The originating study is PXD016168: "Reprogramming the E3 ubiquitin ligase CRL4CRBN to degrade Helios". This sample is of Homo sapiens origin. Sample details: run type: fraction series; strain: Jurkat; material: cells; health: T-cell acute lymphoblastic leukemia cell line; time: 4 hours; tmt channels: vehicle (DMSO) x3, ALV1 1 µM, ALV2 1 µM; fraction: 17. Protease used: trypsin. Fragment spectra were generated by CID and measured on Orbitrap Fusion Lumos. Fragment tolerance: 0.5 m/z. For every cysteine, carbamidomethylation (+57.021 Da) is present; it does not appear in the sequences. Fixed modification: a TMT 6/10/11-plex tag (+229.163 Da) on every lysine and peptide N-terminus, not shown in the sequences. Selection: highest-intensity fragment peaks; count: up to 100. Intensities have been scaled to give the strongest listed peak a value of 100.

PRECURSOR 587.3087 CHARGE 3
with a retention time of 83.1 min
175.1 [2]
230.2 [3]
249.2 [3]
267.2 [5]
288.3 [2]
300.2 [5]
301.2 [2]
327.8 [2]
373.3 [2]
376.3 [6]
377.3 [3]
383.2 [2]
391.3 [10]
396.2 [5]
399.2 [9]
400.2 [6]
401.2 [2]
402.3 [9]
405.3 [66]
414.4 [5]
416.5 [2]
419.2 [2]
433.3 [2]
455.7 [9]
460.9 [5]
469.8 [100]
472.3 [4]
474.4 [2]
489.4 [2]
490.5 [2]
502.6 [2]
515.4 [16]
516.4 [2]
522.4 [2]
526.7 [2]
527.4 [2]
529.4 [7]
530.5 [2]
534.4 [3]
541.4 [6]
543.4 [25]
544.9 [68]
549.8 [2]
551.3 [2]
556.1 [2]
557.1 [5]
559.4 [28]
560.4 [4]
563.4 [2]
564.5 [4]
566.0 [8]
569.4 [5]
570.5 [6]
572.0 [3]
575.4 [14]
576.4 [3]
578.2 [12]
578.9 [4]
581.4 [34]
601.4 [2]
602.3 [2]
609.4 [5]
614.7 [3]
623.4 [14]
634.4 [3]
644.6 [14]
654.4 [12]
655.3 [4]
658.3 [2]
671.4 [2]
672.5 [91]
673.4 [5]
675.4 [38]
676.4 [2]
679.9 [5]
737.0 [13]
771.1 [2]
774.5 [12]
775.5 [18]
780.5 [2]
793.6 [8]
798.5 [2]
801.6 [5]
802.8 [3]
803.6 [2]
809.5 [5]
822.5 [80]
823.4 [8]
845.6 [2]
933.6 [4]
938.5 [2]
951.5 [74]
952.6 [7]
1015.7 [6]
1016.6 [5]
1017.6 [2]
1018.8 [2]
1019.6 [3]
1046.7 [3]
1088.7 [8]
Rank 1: NGASIHEFCINLR
Estimated probability: 0.99
Modifications: only the fixed ones
Intensity explained: 72%
Cleavages seen: 10 of 12
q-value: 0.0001
Taxon: Homo sapiens
Measured neutral mass: 1758.904 Da
Stretches of unproven order: N1-A3
Peak assignments: 402.3 -> y3; 405.3 -> b6^2; 469.8 -> b7^2; 472.3 -> b3; 515.4 -> y4; 516.4 -> y4 13C; 541.4 -> b4-18; 543.4 -> b8^2; 544.9 -> y8^2; 559.4 -> b4; 560.4 -> b4 13C; 581.4 -> prec-18^3; 601.4 -> y9^2; 623.4 -> b9^2; 654.4 -> b5-18; 655.3 -> b5-18 13C; 672.5 -> b5; 673.4 -> b5 13C; 675.4 -> y5; 676.4 -> y5 13C; 679.9 -> b10^2; 737.0 -> b11^2; 793.6 -> b12^2; 809.5 -> b6; 822.5 -> y6; 823.4 -> y6 13C; 933.6 -> y7-18; 938.5 -> b7; 951.5 -> y7; 952.6 -> y7 13C; 1088.7 -> y8